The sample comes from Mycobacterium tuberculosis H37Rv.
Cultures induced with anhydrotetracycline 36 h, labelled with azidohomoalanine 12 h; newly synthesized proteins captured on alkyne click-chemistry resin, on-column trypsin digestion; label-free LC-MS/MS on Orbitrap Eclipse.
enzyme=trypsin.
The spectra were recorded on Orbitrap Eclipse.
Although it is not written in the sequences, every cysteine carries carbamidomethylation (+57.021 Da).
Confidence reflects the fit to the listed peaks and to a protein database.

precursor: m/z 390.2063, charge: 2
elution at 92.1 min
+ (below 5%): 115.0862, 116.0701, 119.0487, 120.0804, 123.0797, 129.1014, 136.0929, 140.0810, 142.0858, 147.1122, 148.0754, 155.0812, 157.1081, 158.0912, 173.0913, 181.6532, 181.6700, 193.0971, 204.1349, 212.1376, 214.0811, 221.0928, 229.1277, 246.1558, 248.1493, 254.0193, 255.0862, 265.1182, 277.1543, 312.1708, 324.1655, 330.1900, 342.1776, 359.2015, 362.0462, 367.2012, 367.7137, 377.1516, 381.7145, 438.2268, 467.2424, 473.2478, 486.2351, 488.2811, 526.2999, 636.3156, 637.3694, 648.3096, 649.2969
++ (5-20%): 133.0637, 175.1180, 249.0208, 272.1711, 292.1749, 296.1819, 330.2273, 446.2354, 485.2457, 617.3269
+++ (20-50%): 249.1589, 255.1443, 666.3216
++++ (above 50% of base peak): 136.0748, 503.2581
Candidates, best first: {"FVSSSPR": "90%"}
Mods: none
Molecular formula: C34H54N10O11
Matched intensity: 14%
Bonds covered: 4 of 6
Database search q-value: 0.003
Neutral mass: 778.398 Da
Annotated peaks: 175.1180 y1 | 272.1711 y2 | 359.2015 y3 | 446.2354 y4 | 157.1081 y1-H2O | 158.0912 y1-NH3 | 255.1443 y2-NH3 | 342.1776 y3-NH3 | 120.0804 F immonium